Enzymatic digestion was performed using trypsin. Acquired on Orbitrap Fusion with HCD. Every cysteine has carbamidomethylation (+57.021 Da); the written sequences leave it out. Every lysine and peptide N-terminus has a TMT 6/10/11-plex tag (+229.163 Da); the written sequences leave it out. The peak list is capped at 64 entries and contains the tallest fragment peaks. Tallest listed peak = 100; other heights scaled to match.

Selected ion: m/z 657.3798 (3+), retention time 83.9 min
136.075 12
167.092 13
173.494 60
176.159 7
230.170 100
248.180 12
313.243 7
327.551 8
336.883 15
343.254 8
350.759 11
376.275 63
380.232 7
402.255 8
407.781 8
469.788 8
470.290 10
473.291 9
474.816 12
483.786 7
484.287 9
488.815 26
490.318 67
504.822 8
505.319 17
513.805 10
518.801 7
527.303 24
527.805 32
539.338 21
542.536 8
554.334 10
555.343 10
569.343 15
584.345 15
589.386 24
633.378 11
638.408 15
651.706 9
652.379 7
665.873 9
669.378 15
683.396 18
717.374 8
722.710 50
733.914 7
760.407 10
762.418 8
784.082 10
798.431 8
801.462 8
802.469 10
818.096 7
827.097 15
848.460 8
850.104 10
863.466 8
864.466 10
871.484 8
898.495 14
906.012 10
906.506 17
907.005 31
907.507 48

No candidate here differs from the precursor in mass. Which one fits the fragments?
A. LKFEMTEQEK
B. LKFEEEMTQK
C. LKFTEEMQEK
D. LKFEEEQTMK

A
A count of matched b and y ions gives 10 for A, 5 for B, 8 for C and 4 for D.

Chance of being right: 99%
Fragment matches: 376.275 (y1) | 505.319 (y2) | 633.378 (y3) | 762.418 (y4) | 863.466 (y5) | 343.254 (b1) | 350.759 (b2++) | 488.815 (b4++) | 554.334 (b5++) | 669.378 (b7++) | 651.706 (p-NH3+++) | 230.170 (intact tag)